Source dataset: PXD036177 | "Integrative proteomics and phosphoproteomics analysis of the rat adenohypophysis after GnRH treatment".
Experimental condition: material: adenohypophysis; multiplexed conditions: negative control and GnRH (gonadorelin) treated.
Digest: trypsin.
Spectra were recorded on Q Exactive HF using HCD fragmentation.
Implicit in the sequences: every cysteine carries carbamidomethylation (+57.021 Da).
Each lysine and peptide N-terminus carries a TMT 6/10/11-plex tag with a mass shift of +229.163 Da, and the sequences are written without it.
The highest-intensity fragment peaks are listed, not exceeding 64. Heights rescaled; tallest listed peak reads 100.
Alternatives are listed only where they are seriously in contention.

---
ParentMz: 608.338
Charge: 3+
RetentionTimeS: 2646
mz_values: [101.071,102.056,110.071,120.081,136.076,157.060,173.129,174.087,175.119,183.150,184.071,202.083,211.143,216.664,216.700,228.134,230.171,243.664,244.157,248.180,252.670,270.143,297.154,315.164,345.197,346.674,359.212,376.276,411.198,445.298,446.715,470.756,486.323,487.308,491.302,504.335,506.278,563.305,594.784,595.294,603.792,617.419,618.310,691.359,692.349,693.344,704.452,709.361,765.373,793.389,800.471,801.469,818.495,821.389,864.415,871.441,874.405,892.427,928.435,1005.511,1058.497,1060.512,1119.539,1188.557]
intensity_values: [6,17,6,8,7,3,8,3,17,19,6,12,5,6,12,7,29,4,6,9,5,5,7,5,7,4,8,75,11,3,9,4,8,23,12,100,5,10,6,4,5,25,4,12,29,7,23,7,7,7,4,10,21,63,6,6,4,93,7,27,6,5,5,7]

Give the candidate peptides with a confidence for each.
EFGEEALNSLQK, almost certain

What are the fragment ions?
101.071 -> immonium Q | 102.056 -> immonium E | 120.081 -> immonium F | 174.087 -> int NS-CO | 184.071 -> int NS-H2O | 202.083 -> int NS | 228.134 -> int LN | 230.171 -> cleaved tag | 244.157 -> y(2)-NH3++ | 252.670 -> y(2)++ | 297.154 -> int LNS-H2O | 315.164 -> int LNS | 359.212 -> b(1)+ | 376.276 -> y(1)+ | 486.323 -> y(2)-H2O+ | 487.308 -> y(2)-NH3+ | 504.335 -> y(2)+ | 506.278 -> b(2)+ | 563.305 -> b(3)+ | 617.419 -> y(3)+ | 692.349 -> b(4)+ | 704.452 -> y(4)+ | 793.389 -> a(5)+ | 801.469 -> y(5)-NH3+ | 818.495 -> y(5)+ | 821.389 -> b(5)+ | 892.427 -> b(6)+ | 1005.511 -> b(7)+

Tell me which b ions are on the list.
b1, b2, b3, b4, b5, b6 and b7.

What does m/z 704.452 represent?
What appears at m/z 704.452 is y(4)+, namely the last 4 residues (SLQK), charge 1+.

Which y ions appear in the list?
y1, y2, y3, y4 and y5.